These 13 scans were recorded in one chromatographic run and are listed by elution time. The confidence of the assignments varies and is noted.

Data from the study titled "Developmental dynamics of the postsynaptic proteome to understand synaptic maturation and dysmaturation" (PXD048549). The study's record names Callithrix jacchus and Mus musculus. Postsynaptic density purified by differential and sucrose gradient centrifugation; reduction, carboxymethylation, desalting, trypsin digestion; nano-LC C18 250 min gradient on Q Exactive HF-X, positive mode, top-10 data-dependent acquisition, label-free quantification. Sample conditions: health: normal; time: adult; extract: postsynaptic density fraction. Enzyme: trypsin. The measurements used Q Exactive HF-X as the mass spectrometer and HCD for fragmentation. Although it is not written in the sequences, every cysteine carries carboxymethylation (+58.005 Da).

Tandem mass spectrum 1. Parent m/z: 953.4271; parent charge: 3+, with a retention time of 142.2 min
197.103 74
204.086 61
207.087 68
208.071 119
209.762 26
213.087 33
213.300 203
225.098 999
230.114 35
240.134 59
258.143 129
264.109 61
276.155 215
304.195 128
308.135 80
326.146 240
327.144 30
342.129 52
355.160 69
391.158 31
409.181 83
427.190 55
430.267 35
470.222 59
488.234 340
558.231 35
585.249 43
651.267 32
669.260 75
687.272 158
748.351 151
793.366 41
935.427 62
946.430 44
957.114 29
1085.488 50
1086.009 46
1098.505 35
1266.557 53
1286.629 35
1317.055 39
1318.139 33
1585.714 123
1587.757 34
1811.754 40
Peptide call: SHTTMEPEQTEPEQREPTPYPDEK as its M+2 isotope
Confidence: 90%
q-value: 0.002
Ions assigned: {"225.098": "b2", "488.234": "y4", "326.146": "b3", "276.155": "y2", "687.272": "b6", "748.351": "y6", "258.143": "y2-18", "409.181": "b4-18", "308.135": "b3-18", "669.260": "b6-18", "197.103": "a2", "355.160": "internal-PEQ", "207.087": "b2-18", "470.222": "y4-18", "427.190": "b4", "342.129": "internal-PDE", "1085.488": "y18^2", "585.249": "internal-PEQTE", "793.366": "y13^2", "230.114": "internal-QT", "558.231": "b5", "213.087": "internal-PD"}

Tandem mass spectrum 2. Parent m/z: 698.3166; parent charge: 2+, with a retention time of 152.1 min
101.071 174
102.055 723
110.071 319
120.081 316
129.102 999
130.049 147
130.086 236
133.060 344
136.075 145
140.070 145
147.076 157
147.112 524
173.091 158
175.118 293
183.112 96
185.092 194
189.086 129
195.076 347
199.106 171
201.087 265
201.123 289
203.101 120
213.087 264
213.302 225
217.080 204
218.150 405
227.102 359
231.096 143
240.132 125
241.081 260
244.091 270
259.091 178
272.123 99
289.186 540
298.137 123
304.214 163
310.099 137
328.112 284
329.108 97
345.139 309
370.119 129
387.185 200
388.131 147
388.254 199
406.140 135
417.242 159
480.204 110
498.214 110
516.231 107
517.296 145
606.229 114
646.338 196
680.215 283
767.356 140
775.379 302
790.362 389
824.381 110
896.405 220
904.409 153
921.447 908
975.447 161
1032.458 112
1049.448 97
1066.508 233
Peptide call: ETDQPCFVQAAK as its M+1 isotope
Confidence: 99%
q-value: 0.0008
Ions assigned: {"129.102": "y1-18", "921.447": "y8", "102.055": "a1", "289.186": "y3", "147.112": "y1", "218.150": "y2", "120.081": "immonium F", "345.139": "internal-TDQ", "201.123": "y2-17", "328.112": "b3-18", "213.087": "b2-18", "130.086": "y1-17", "101.071": "immonium Q", "417.242": "y4", "231.096": "b2", "406.140": "internal-PCF", "203.101": "a2"}

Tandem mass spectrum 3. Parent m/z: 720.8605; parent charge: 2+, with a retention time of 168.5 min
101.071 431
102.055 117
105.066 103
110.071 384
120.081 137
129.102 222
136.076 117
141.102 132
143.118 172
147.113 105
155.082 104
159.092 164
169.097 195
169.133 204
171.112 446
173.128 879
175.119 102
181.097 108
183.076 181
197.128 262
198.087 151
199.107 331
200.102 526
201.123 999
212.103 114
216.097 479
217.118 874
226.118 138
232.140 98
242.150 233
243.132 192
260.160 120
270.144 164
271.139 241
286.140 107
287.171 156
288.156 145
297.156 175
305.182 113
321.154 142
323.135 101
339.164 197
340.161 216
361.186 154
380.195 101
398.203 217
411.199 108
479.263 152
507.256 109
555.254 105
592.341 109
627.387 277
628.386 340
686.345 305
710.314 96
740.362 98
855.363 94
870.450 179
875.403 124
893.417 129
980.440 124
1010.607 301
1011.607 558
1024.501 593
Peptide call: SLSQPGPSPAGGGSQL as its M+1 isotope
Confidence: 85%
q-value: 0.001
Ions assigned: {"201.123": "b2", "173.128": "a2", "1024.501": "y12", "101.071": "immonium Q", "686.345": "y8", "242.150": "y2-18", "398.203": "b4-18", "340.161": "internal-PAGGG", "339.164": "internal-PGPS", "243.132": "y2-17", "270.144": "b3-18", "288.156": "b3", "226.118": "internal-PAG", "260.160": "y2", "507.256": "internal-PGPSPA", "380.195": "internal-QPGP"}

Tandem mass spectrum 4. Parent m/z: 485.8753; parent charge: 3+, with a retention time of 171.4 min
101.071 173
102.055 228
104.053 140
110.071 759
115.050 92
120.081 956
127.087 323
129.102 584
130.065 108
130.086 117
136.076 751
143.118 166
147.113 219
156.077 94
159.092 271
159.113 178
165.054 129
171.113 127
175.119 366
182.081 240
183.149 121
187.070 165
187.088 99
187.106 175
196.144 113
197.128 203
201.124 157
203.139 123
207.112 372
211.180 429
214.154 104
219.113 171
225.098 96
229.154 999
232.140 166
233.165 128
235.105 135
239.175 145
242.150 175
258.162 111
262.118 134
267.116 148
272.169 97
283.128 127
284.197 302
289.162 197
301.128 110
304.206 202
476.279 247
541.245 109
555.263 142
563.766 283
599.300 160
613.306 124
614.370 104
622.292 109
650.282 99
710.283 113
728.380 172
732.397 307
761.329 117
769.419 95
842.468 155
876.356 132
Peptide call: VWYMDGYHN(deam)NR
Confidence: 45%
Close rivals: VWYMDGYHNN(deam)R 10%
Ions assigned, assuming the first: {"110.071": "immonium H", "136.076": "immonium Y", "175.119": "y1", "159.092": "immonium W", "289.162": "y2", "104.053": "immonium M", "876.356": "y7", "761.329": "y6", "258.162": "a2", "541.245": "y4"}

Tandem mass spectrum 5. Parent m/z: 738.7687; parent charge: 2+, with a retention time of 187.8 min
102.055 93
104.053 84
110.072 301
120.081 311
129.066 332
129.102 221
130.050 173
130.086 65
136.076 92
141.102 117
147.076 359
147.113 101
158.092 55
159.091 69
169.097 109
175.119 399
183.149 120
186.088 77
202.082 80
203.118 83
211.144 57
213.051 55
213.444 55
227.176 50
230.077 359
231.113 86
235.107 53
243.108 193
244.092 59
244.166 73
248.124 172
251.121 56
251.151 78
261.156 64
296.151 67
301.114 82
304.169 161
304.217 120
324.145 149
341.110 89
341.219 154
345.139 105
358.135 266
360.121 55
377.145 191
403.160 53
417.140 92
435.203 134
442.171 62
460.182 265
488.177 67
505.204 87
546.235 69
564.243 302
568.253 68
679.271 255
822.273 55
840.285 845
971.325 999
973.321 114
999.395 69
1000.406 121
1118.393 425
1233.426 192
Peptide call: GANDFMCDEMER as its M+1 isotope
Confidence: 99%
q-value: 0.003
Ions assigned: {"971.325": "y7", "840.285": "y6", "1118.393": "y8", "175.119": "y1", "230.077": "internal-ND", "129.066": "b2", "120.081": "immonium F", "564.243": "y4", "358.135": "b4", "679.271": "y5", "243.108": "b3", "1233.426": "y9", "377.145": "internal-NDF", "435.203": "y3", "102.055": "immonium E", "341.110": "b4-17", "505.204": "b5", "104.053": "immonium M", "301.114": "internal-AND", "202.082": "internal-ND-28", "186.088": "internal-AN", "546.235": "y4-18", "488.177": "b5-17", "158.092": "y1-17", "822.273": "y6-18"}

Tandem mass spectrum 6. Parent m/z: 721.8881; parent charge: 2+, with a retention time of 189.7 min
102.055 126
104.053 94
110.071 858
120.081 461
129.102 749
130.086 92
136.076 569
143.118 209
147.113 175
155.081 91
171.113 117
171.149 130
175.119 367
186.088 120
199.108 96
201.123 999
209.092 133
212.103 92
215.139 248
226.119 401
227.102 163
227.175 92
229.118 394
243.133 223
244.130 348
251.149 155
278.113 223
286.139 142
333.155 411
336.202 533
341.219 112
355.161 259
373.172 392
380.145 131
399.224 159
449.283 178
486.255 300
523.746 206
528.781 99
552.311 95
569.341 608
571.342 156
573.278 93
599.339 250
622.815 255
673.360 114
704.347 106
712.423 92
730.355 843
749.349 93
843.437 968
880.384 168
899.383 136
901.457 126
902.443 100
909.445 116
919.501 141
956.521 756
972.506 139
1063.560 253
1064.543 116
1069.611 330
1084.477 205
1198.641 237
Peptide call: DKELLICPPVTR as its M+1 isotope
Confidence: 99%
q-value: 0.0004
Ions assigned: {"843.437": "y7", "730.355": "y6", "956.521": "y8", "569.341": "y5", "226.119": "b2-18", "373.172": "b3", "175.119": "y1", "244.130": "b2", "1069.611": "y9", "486.255": "b4", "355.161": "b3-18", "599.339": "b5", "1198.641": "y10", "227.102": "b2-17", "571.342": "a5", "102.055": "immonium E", "552.311": "y5-17", "712.423": "b6"}

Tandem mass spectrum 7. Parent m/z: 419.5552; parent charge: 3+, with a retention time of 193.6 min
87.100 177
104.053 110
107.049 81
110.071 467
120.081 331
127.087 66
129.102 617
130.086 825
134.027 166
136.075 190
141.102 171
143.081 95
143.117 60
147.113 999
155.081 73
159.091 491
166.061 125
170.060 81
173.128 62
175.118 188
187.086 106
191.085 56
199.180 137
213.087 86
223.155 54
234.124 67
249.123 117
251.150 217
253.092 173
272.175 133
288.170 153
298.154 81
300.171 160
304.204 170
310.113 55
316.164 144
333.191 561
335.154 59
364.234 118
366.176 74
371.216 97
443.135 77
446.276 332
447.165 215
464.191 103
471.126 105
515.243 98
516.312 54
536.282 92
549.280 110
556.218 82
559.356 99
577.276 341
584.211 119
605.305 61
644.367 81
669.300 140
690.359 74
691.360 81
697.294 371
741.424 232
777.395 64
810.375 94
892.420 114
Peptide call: LIHDGCLLWK as its M+1 isotope
Confidence: 99%
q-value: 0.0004
Ions assigned: {"147.113": "y1", "130.086": "y1-17", "129.102": "y1-18", "333.191": "y2", "159.091": "immonium W", "110.071": "immonium H", "697.294": "b6", "446.276": "y3", "251.150": "internal-IH", "253.092": "internal-HD", "300.171": "internal-LW", "316.164": "y2-17", "669.300": "a6", "199.180": "a2", "272.175": "internal-LW-28", "364.234": "b3", "892.420": "y7", "471.126": "internal-HDGC", "559.356": "y4", "515.243": "y8^2", "810.375": "b7", "536.282": "b5", "366.176": "internal-IHD", "777.395": "y6", "310.113": "internal-HDG", "223.155": "internal-IH-28"}

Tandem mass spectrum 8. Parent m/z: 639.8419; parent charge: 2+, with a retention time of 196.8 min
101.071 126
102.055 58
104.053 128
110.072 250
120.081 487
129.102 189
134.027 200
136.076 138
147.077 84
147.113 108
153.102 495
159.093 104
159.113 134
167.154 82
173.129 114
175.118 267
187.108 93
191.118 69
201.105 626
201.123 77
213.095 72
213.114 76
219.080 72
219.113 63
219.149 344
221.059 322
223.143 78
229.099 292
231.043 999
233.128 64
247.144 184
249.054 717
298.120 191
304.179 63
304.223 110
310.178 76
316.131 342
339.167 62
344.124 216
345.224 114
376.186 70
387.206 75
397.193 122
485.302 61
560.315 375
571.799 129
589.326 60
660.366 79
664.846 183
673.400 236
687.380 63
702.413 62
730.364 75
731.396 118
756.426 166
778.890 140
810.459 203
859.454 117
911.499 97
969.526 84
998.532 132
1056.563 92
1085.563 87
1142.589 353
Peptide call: FVEFPSSPQLK
Confidence: 65%
Ions assigned: {"120.081": "immonium F", "219.149": "a2", "129.102": "y1-18", "247.144": "b2", "756.426": "y7", "101.071": "immonium Q", "147.113": "y1", "376.186": "b3", "485.302": "y4", "102.055": "immonium E"}

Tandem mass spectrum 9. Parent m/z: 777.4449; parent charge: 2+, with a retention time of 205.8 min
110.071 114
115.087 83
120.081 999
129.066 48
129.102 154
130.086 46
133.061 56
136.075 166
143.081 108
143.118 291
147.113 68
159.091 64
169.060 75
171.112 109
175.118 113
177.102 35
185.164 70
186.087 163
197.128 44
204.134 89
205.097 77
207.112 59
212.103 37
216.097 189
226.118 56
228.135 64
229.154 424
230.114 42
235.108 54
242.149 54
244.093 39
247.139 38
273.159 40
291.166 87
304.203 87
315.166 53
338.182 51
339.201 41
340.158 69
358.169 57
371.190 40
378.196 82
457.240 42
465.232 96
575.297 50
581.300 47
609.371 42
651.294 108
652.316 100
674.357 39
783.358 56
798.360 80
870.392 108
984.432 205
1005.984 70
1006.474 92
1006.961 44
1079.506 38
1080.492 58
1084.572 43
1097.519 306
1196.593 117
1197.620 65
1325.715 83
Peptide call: KGPNIVGPYGTLQPI
Confidence: 45%
Ions assigned: {"229.154": "y2", "136.075": "immonium Y", "1325.715": "b13", "1084.572": "b11", "609.371": "b6", "339.201": "y3-18"}

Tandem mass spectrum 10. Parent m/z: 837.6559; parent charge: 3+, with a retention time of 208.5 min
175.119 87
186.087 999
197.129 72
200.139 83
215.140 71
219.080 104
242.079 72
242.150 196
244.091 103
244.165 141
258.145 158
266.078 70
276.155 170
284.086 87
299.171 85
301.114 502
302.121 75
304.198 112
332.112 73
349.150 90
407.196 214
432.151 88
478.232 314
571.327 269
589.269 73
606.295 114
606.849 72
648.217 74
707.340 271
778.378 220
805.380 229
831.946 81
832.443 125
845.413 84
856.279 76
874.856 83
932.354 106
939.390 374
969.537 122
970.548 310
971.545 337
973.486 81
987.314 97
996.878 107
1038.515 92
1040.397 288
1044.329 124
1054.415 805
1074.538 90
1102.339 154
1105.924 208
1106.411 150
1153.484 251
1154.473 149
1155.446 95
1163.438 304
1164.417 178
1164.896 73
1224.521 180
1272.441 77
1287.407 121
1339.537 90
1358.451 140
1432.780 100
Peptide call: NADMSEDMQQDAVDCATQAMEK with a sodium ion in place of a proton (+21.982 Da); the site is not settled
Confidence: 90%
Ions assigned: {"186.087": "b2", "1054.415": "y9", "301.114": "b3", "939.390": "y8", "478.232": "y4", "1163.438": "y20^2", "1040.397": "y18^2", "707.340": "y6", "1153.484": "y10", "778.378": "y7", "407.196": "y3", "1105.924": "y19^2", "1224.521": "y11", "276.155": "y2", "258.145": "y2-18", "1358.451": "b12", "1044.329": "b9", "1287.407": "b11", "606.295": "y5", "996.878": "y17^2", "932.354": "y16^2", "219.080": "internal-MS", "244.091": "internal-QD", "1339.537": "y12", "432.151": "b4", "284.086": "b3-17", "648.217": "b6", "589.269": "y5-17"}

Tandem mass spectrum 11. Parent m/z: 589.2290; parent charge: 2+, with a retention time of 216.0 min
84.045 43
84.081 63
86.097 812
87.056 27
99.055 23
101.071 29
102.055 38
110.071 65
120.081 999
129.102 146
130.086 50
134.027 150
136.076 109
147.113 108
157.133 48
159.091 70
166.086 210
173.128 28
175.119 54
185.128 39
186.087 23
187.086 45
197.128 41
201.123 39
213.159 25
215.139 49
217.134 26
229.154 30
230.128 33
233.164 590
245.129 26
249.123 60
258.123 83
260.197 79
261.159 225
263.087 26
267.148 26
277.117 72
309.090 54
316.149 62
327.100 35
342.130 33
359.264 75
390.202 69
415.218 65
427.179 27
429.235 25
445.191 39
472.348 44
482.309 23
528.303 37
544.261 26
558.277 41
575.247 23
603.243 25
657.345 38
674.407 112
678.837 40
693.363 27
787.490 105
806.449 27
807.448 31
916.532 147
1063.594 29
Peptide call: FPDEGGFTCF
Confidence: 60%
Ions assigned: {"120.081": "immonium F", "166.086": "y1", "309.090": "y2-18", "84.045": "immonium E-18", "102.055": "immonium E", "327.100": "y2", "342.130": "internal-PDE", "245.129": "b2", "217.134": "a2", "603.243": "b6", "575.247": "a6"}

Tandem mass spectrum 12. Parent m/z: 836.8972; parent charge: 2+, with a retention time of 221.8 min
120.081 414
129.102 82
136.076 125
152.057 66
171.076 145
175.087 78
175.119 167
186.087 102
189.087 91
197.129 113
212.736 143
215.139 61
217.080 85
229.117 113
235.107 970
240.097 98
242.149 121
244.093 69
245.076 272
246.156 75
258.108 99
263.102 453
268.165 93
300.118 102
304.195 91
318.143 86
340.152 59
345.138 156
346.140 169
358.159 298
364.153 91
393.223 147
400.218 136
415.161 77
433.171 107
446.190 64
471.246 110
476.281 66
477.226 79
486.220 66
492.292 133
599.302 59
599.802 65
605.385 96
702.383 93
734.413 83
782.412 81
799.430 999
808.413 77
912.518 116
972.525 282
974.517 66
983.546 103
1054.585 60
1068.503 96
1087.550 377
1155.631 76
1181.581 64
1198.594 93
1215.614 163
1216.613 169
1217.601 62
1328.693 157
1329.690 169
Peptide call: TGEGFLCVFAIN(deam)NTK
Confidence: 35%
Close rivals: TGEGFLCVFAINN(deam)TK 20%
Ions assigned, assuming the first: {"120.081": "immonium F", "345.138": "b4", "1068.503": "y9", "129.102": "y1-18", "477.226": "y4", "808.413": "y7", "1181.581": "y10"}

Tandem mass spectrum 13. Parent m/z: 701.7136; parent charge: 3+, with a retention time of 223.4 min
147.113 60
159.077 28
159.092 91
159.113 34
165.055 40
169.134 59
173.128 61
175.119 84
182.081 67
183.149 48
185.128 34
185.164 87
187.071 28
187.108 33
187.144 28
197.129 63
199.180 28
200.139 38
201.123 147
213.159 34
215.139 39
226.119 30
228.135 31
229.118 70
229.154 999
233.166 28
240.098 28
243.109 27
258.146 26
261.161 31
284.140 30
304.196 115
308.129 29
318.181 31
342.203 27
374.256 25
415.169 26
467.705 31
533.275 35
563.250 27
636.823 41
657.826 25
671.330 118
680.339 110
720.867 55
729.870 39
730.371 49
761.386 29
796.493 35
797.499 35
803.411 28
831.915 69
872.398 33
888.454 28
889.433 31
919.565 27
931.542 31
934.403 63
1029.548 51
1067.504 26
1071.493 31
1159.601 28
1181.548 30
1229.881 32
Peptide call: TELHLNHLAENSVFGIVPL
Confidence: 90%
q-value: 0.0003
Ions assigned: {"229.154": "y2", "671.330": "b12-18^2", "680.339": "b12^2", "185.164": "internal-IV-28", "831.915": "b15^2", "197.129": "internal-VP", "169.134": "internal-VP-28", "720.867": "b13-18^2", "1029.548": "b9", "730.371": "b13^2 M+1", "636.823": "b11^2", "729.870": "b13^2", "200.139": "internal-LN-28", "159.113": "internal-SV-28", "185.128": "internal-LA", "213.159": "internal-IV", "187.108": "internal-SV", "318.181": "internal-FGI", "228.135": "internal-LN", "888.454": "b16^2", "803.411": "b14^2"}